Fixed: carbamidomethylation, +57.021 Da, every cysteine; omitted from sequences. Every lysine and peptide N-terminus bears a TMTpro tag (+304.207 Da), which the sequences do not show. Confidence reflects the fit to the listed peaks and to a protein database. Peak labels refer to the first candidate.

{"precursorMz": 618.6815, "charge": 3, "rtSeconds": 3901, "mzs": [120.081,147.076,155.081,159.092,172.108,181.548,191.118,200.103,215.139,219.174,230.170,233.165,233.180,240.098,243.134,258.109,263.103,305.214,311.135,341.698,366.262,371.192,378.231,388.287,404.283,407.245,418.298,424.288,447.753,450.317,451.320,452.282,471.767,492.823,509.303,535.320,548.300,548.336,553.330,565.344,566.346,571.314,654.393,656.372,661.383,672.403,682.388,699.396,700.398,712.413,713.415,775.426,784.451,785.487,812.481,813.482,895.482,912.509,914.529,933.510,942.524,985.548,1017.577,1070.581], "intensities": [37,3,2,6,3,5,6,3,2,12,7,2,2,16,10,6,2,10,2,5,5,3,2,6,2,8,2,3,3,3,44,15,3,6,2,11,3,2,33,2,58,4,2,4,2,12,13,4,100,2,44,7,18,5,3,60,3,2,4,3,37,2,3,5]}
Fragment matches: 120.081: imm. F, 172.108: internal-QA-CO, 200.103: internal-QA, 215.139: internal-LE-CO, 240.098: internal-EQ-H2O, 243.134: internal-LE, 258.109: internal-EQ, 263.103: internal-FD, 305.214: cleaved tag, 371.192: internal-LEQ, 424.288: a1, 447.753: y5-H2O²⁺, 451.320: y1, 452.282: b1, 535.320: b2-H2O, 548.336: y2-H2O, 553.330: b2, 566.346: y2, 672.403: a3, 682.388: b3-H2O, 700.398: b3, 713.415: y3, 784.451: y4, 785.487: a4, 813.482: b4, 895.482: y5-NH3, 912.509: y5, 914.529: a5, 942.524: b5, 1070.581: b6
Top candidate: FTFLEQAFDK (prob. 99%)
PTMs: only the fixed ones
Theoretical neutral mass: 1853.0220 Da
Precursor mass error: +0.3 ppm
Explained intensity: 81%
Bonds covered: 9 of 9
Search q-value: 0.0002
Protein: Potassium channel tetramerisation domain containing 12b (Kctd12b, Q8C7J6)
Residues: 243-252
Organism: Mus musculus
Measured neutral mass: 1853.023 Da
Stretches of unproven order: none

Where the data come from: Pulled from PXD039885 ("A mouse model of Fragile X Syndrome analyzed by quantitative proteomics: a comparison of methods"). Sample source (organism): Mus musculus. Experimental condition: material: cerebellum; tmt mix: wild type and Fmr1 knockout. The enzyme used for digestion was trypsin. The instrument in this experiment was Orbitrap Eclipse; ions were fragmented by HCD.